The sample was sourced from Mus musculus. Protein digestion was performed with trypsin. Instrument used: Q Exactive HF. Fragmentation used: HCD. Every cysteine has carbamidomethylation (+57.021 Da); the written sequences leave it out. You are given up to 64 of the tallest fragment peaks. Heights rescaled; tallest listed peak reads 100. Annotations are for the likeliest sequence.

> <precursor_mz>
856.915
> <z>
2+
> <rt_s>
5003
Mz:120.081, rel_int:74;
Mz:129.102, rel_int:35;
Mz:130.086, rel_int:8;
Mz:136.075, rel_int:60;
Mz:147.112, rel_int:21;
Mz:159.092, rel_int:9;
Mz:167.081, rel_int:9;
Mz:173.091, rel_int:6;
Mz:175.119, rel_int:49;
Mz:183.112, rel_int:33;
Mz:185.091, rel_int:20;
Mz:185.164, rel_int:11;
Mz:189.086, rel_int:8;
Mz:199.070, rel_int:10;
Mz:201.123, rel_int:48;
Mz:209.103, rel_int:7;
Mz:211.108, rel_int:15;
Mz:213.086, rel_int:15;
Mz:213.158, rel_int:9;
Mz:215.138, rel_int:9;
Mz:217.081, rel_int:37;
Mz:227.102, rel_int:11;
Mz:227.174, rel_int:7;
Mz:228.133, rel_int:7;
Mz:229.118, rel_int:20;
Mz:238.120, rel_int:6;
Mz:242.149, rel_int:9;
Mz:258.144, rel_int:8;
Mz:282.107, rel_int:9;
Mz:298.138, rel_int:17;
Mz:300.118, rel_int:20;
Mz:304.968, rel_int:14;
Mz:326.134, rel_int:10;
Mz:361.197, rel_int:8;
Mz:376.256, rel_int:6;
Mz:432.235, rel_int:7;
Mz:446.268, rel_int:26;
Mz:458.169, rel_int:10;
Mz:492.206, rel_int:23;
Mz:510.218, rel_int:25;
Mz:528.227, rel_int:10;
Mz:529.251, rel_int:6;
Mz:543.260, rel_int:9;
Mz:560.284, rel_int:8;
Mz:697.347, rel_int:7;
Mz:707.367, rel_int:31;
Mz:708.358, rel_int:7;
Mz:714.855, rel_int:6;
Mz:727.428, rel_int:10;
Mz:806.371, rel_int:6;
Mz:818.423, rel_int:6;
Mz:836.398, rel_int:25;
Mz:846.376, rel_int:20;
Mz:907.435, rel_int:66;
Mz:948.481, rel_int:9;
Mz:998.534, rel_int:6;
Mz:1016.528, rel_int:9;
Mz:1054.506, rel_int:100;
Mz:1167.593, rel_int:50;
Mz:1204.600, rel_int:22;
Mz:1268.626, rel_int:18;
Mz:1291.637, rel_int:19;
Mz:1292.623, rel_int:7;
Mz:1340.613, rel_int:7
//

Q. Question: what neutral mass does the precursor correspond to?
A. 1711.815 Da, the result of (m/z minus 1.00728) times 2.

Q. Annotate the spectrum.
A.
imm F	120.08
imm W	159.09
y1	175.12
int. DT-CO	189.09
int. DT-H2O	199.07
a2	201.12
b2-H2O	211.11
int. TL	215.14
int. DT	217.08
b2	229.12
b3-H2O	326.13
y2	361.20
y3	432.24
b5-H2O	528.23
y4-NH3	543.26
y4	560.28
y5	707.37
y6	836.40
y7	907.44
y8	1054.51
y9	1167.59
y10	1268.63

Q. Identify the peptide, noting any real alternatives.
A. {"EVDTTLFAEFQAWR": "near certain, 99%"}

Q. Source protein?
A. Guanine nucleotide exchange factor for Rab-3A (Rab3il1, Q8VDV3), residues 220 to 233.

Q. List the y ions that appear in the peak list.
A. y1, y2, y3, y4, y5, y6, y7, y8, y9 and y10.

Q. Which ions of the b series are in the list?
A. b2.